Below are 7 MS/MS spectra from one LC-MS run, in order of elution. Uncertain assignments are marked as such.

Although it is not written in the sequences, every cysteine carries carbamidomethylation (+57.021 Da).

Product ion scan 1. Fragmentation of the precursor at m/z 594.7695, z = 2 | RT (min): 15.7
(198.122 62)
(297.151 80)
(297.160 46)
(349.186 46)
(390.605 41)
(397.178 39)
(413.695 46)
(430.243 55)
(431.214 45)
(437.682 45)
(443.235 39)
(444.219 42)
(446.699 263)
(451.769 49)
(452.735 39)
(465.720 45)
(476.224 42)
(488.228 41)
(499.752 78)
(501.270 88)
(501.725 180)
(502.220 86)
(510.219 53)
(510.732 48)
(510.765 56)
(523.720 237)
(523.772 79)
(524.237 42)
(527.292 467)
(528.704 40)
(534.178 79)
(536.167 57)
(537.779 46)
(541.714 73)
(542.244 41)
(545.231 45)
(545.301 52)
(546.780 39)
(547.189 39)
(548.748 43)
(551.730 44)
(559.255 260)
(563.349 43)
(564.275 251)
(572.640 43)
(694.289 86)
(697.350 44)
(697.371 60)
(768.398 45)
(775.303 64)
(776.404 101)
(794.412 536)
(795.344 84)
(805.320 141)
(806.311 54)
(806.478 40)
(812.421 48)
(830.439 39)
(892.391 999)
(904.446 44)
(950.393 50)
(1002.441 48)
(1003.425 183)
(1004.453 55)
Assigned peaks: 430.243 -> y(4), 527.292 -> y(5) +P, 694.289 -> y(6) +S[Phospho], 795.344 -> y(7) +T, 892.391 -> y(8) +P, 446.699 -> y(8)^2, 510.732 -> y(9)^2 +Q, 559.255 -> y(10)^2 +P, 297.160 -> b(3) +APQ, 697.371 -> y(7)-H3PO4, 349.186 -> y(7)-H3PO4^2, 794.412 -> y(8)-H3PO4, 1002.441 -> y(9)-H2O, 1003.425 -> y(9)-NH3, 501.725 -> y(9)-H2O^2, 502.220 -> y(9)-NH3^2, 564.275 -> b(6)-H3PO4
Plausible peptides: {"APQPTS[Phospho]PPASR": 0.98}
Bonds covered: 7 of 10 | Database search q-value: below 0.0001

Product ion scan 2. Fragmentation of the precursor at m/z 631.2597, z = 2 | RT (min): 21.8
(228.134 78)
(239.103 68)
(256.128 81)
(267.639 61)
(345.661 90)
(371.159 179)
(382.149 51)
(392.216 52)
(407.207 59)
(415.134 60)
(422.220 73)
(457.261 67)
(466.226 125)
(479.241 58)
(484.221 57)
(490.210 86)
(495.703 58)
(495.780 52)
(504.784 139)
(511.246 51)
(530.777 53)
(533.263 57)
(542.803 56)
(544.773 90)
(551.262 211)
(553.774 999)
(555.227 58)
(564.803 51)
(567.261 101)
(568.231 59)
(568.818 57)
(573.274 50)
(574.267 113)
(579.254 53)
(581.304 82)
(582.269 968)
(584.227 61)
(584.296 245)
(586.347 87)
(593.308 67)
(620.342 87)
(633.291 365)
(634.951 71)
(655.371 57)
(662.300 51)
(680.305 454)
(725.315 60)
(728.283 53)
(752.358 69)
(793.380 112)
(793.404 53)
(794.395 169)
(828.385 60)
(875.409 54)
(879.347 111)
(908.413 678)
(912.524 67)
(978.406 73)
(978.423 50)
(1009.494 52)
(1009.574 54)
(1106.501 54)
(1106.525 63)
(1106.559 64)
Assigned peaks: 422.220 -> y(4), 551.262 -> y(5) +E, 680.305 -> y(6) +E, 793.380 -> y(7) +L, 908.413 -> y(8) +D, 662.300 -> y(6)-H2O, 256.128 -> b(3)-H3PO4, 582.269 -> prec-H3PO4^2
Plausible peptides: {"S[Phospho]SVDLEESSTK": 0.60, "SS[Phospho]VDLEESSTK": 0.40}

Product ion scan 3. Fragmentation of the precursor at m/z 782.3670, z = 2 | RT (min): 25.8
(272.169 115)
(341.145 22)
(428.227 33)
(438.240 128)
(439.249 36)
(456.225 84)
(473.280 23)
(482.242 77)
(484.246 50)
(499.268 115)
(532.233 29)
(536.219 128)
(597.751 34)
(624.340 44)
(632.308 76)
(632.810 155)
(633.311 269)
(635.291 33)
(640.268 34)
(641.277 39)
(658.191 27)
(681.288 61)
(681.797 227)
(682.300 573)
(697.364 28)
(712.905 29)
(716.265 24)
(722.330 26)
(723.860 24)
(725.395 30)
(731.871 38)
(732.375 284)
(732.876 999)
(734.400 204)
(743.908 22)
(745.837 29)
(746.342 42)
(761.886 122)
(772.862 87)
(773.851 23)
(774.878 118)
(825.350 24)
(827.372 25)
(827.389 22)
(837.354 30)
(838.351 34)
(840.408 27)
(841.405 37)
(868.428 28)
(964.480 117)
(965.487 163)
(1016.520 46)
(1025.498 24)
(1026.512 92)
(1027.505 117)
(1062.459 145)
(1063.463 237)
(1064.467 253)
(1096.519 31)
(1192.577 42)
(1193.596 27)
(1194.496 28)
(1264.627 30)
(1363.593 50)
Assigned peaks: 272.169 -> y(2) +PR, 536.219 -> y(4) +PS[Phospho], 838.351 -> y(8), 499.268 -> b(5), 438.240 -> y(4)-H3PO4, 482.242 -> b(5)-NH3, 773.851 -> prec-NH3^2
Plausible peptides: {"SGTRPARSGSAPS[Phospho]PR": 0.80}

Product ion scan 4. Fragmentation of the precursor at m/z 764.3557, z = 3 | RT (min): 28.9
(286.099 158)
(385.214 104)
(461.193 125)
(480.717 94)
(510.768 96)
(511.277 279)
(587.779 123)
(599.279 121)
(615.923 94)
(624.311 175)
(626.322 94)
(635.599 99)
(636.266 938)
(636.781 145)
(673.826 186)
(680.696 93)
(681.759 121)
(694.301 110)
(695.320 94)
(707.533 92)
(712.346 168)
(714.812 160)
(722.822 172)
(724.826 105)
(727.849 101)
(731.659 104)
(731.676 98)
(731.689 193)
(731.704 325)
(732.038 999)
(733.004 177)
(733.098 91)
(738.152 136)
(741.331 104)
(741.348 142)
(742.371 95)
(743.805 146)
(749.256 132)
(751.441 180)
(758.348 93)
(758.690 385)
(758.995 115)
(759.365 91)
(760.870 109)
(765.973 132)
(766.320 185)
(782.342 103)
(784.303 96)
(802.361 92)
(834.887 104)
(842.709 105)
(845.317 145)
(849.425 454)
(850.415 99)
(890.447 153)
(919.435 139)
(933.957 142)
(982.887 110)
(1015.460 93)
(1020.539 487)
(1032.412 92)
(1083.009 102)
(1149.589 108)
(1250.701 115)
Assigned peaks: 624.311 -> y(5), 1020.539 -> y(9), 510.768 -> y(9)^2, 1149.589 -> y(10) +E, 890.447 -> y(15)^2, 933.957 -> y(16)^2 +S, 636.266 -> b(10)^2, 741.331 -> b(12)^2 +PL, 1015.460 -> b(17)^2, 694.301 -> y(6)-NH3, 782.342 -> b(13)-NH3^2, 731.704 -> prec-H3PO4^3, 758.348 -> prec-H2O^3, 758.690 -> prec-NH3^3
Plausible peptides: {"KS[Phospho]ESPFRETEPLVSPHQDK": 0.65, "KSES[Phospho]PFRETEPLVSPHQDK": 0.25}

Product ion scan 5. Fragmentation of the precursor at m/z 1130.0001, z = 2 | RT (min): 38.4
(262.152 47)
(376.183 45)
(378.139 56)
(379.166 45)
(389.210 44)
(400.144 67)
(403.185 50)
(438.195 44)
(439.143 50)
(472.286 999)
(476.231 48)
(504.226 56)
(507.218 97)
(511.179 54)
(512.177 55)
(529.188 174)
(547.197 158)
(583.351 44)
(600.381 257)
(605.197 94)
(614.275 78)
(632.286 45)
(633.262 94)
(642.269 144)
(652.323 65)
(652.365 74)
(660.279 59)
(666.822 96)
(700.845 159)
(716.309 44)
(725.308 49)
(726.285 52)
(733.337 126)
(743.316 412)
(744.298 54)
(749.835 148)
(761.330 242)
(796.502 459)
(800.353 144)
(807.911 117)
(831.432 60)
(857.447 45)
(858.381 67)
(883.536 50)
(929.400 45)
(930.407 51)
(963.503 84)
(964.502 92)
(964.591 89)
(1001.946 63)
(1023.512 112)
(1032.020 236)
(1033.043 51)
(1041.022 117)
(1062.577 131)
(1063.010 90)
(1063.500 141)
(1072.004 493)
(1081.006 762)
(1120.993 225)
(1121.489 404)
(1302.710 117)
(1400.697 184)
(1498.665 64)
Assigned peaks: 262.152 -> y(2) +SR, 472.286 -> y(4) +PL, 600.381 -> y(5) +K, 796.502 -> y(7) +PV, 963.503 -> y(8) +S[Phospho], 1062.577 -> y(9) +V, 1498.665 -> y(13), 749.835 -> y(13)^2, 800.353 -> y(14)^2 +T, 547.197 -> b(5), 660.279 -> b(6) +L, 761.330 -> b(7) +T, 858.381 -> b(8) +P, 583.351 -> y(5)-NH3, 964.591 -> y(9)-H3PO4, 652.323 -> y(12)-H3PO4^2, 1400.697 -> y(13)-H3PO4, 700.845 -> y(13)-H3PO4^2, 807.911 -> y(15)-H3PO4^2, 529.188 -> b(5)-H2O, 642.269 -> b(6)-H2O, 743.316 -> b(7)-H2O, 744.298 -> b(7)-NH3, 632.286 -> a(6), 733.337 -> a(7), 1081.006 -> prec-H3PO4^2, 1120.993 -> prec-H2O^2, 1121.489 -> prec-NH3^2, 964.502 -> y(8) iso1
Plausible peptides: {"EQSSDLTPS[Phospho]GDVS[Phospho]PVKPLSR": 0.99}
Bonds covered: 10 of 19 | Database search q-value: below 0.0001

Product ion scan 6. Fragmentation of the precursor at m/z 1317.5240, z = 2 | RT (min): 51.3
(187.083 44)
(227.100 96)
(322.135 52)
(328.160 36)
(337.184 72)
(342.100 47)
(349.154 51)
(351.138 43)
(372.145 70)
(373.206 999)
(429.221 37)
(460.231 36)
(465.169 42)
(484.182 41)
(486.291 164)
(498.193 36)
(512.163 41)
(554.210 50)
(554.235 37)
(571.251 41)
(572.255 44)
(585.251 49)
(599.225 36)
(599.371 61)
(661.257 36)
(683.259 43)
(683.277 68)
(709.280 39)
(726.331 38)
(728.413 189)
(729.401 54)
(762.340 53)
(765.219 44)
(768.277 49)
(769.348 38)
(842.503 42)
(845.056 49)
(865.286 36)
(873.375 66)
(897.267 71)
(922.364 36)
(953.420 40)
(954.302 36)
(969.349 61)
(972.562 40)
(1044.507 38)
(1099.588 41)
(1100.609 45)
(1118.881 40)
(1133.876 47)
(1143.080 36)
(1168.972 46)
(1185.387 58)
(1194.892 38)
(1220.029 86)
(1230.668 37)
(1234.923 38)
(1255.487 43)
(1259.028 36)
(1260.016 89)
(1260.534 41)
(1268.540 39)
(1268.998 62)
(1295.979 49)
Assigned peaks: 373.206 -> y(3) +PEK, 486.291 -> y(4) +I, 599.371 -> y(5) +L, 728.413 -> y(6) +E, 1099.588 -> y(9) +EEI, 571.251 -> b(6), 1168.972 -> y(20)-H3PO4^2, 554.210 -> b(6)-NH3, 683.259 -> b(7)-NH3, 1268.540 -> prec-H3PO4^2
Plausible peptides: {"AQGQADES[Phospho]S[Phospho]ENEEEEIELIPEK": 0.90}
Bonds covered: 6 of 21 | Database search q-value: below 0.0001

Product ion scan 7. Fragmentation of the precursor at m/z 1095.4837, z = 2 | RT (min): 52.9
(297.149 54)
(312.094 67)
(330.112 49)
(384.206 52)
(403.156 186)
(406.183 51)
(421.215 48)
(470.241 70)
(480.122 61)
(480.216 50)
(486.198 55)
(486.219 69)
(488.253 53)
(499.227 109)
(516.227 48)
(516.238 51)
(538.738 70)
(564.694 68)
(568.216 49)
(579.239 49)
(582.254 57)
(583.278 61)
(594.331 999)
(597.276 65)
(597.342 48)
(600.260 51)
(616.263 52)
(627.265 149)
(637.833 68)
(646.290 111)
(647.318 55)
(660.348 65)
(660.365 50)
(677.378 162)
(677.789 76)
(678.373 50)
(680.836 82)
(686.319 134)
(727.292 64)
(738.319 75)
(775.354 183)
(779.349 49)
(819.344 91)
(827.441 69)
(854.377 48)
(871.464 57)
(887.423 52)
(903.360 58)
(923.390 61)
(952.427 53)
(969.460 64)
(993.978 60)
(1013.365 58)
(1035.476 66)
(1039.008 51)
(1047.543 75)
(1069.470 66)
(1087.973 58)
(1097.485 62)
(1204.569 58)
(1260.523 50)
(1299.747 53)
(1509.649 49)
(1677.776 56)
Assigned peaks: 594.331 -> y(5), 775.354 -> y(6) +T[Phospho], 686.319 -> y(11)^2, 403.156 -> b(3) +EWS, 516.238 -> b(4) +L, 819.344 -> b(7) +ESS, 677.378 -> y(6)-H3PO4, 677.789 -> y(11)-NH3^2, 680.836 -> y(12)-H3PO4^2, 627.265 -> b(5)-H2O, 1097.485 -> b(10)-H2O, 597.276 -> internal PAQNW
Plausible peptides: {"EWSLESSPAQNWT[Phospho]PPQPR": 0.90}
Bonds covered: 5 of 17 | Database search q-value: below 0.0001

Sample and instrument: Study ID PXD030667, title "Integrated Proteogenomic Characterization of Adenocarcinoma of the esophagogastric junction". The biological material was derived from Homo sapiens. Protease for the digest: trypsin. Spectra were acquired on autoflex.